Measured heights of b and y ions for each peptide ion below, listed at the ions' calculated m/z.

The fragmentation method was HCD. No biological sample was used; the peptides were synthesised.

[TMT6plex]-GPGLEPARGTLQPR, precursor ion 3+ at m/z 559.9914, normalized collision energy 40
1278.737(4.0%) "b(11)"
1124.617(1.0%) "y(10)"
1064.605(3.0%) "b(9)"
995.574(3.0%) "y(9)"
851.482(4.0%) "b(7)"
780.445(1.0%) "b(6)"
752.428(16.0%) "b(13)++"
703.901(28.0%) "b(12)++"
696.391(26.0%) "y(13)++"
683.393(78.0%) "b(5)"
671.383(50.0%) "y(6)"
647.865(6.0%) "y(12)++"
639.872(20.0%) "b(11)++"
619.354(2.0%) "y(11)++"
614.362(9.0%) "y(5)"
583.330(17.0%) "b(10)++"
562.812(2.0%) "y(10)++"
554.350(69.0%) "b(4)"
532.806(1.0%) "b(9)++"
513.314(10.0%) "y(4)"
504.295(9.0%) "b(8)++"
498.291(100.0%) "y(9)++"
449.764(2.0%) "y(8)++"
441.266(58.0%) "b(3)"
414.246(4.0%) "y(7)++"
400.230(7.0%) "y(3)"
384.244(2.0%) "b(2)"
287.192(24.0%) "b(1)"
272.172(26.0%) "y(2)"
175.119(26.0%) "y(1)"

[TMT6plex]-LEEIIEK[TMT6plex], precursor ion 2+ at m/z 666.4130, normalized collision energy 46
989.572(2.0%) "y(6)"
956.550(2.0%) "b(6)"
860.529(2.0%) "y(5)"
827.508(5.0%) "b(5)"
731.486(5.0%) "y(4)"
714.424(23.0%) "b(4)"
618.402(13.0%) "y(3)"
601.339(100.0%) "b(3)"
505.318(22.0%) "y(2)"
472.297(70.0%) "b(2)"
376.276(39.0%) "y(1)"
343.254(43.0%) "b(1)"

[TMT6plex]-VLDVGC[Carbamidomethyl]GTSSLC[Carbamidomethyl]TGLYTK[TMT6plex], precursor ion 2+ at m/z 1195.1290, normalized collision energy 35
1947.935(3.1%) "y(16)"
1912.935(1.5%) "b(16)"
1832.908(7.7%) "y(15)"
1749.871(3.1%) "b(15)"
1733.840(10.8%) "y(14)"
1676.818(4.6%) "y(13)"
1636.787(3.1%) "b(14)"
1579.766(3.1%) "b(13)"
1516.788(6.2%) "y(12)"
1478.718(4.6%) "b(12)"
1459.766(3.1%) "y(11)"
1358.719(9.2%) "y(10)"
1318.687(6.2%) "b(11)"
1271.687(7.7%) "y(9)"
1205.603(9.2%) "b(10)"
1184.655(7.7%) "y(8)"
1118.571(6.2%) "b(9)"
1071.571(18.5%) "y(7)"
1031.539(7.7%) "b(8)"
930.492(6.2%) "b(7)"
911.540(16.9%) "y(6)"
873.470(10.8%) "b(6)"
810.492(20.0%) "y(5)"
753.471(9.2%) "y(4)"
713.440(12.3%) "b(5)"
656.418(24.6%) "b(4)"
640.387(30.8%) "y(3)"
557.350(100.0%) "b(3)"
477.323(29.2%) "y(2)"
442.323(21.5%) "b(2)"
376.276(32.3%) "y(1)"
329.239(40.0%) "b(1)"

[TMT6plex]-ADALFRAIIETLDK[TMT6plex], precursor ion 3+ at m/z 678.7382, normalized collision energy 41
1131.682(3.0%) "y(8)"
1060.645(3.0%) "y(7)"
947.561(8.0%) "y(6)"
903.525(16.0%) "b(6)"
867.504(4.0%) "y(13)++"
834.477(11.0%) "y(5)"
829.969(15.0%) "b(13)++"
809.990(19.0%) "y(12)++"
774.472(2.0%) "y(11)++"
772.456(5.0%) "b(12)++"
747.424(6.0%) "b(5)"
717.930(2.0%) "y(10)++"
715.914(5.0%) "b(11)++"
705.434(16.0%) "y(4)"
665.390(10.0%) "b(10)++"
604.387(9.0%) "y(3)"
600.869(4.0%) "b(9)++"
600.355(27.0%) "b(4)"
544.327(7.0%) "b(8)++"
530.826(3.0%) "y(7)++"
491.303(18.0%) "y(2)"
487.785(6.0%) "b(7)++"
487.271(12.0%) "b(3)"
474.284(2.0%) "y(6)++"
452.266(16.0%) "b(6)++"
416.234(44.0%) "b(2)"
376.276(100.0%) "y(1)"
301.207(9.0%) "b(1)"

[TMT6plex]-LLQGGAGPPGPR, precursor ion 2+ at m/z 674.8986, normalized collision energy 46
1006.543(21.0%) "y(11)"
893.459(17.0%) "y(10)"
826.498(52.0%) "b(7)"
769.477(29.0%) "b(6)"
765.400(25.0%) "y(9)"
708.379(8.0%) "y(8)"
698.440(60.0%) "b(5)"
651.357(6.0%) "y(7)"
641.418(16.0%) "b(4)"
584.397(26.0%) "b(3)"
580.320(14.0%) "y(6)"
523.299(27.0%) "y(5)"
456.338(46.0%) "b(2)"
426.246(13.0%) "y(4)"
343.254(100.0%) "b(1)"
329.193(6.0%) "y(3)"
326.182(1.0%) "y(7)++"
272.172(14.0%) "y(2)"
175.119(19.0%) "y(1)"

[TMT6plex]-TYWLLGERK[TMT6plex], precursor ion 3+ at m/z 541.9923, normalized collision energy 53
1130.688(2.0%) "y(7)"
944.609(3.0%) "y(6)"
831.525(3.0%) "y(5)"
793.445(10.0%) "b(4)"
718.441(4.0%) "y(4)"
680.361(35.0%) "b(3)"
532.377(3.0%) "y(2)"
494.281(100.0%) "b(2)"
376.276(46.0%) "y(1)"
359.724(2.0%) "y(4)++"
331.218(91.0%) "b(1)"
266.692(4.0%) "y(2)++"

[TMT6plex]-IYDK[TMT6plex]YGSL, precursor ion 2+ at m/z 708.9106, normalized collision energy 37
1074.567(40.0%) "y(7)"
978.602(1.0%) "b(4)"
911.504(18.0%) "y(6)"
796.477(64.0%) "y(5)"
643.363(24.0%) "b(7)++"
621.345(100.0%) "b(3)"
599.847(23.0%) "b(6)++"
571.337(20.0%) "b(5)++"
506.318(21.0%) "b(2)"
489.805(25.0%) "b(4)++"
343.254(68.0%) "b(1)"
219.134(2.0%) "y(2)"
132.102(1.0%) "y(1)"

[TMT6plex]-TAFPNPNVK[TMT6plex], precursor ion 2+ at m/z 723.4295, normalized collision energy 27
1115.641(7.0%) "y(8)"
1070.583(8.0%) "b(8)"
1044.604(11.0%) "y(7)"
897.536(88.0%) "y(6)"
800.483(6.0%) "y(5)"
760.419(22.0%) "b(5)"
686.440(33.0%) "y(4)"
549.323(100.0%) "b(3)"
522.806(6.0%) "y(7)++"
475.344(7.0%) "y(2)"
402.255(30.0%) "b(2)"
376.276(29.0%) "y(1)"
331.218(17.0%) "b(1)"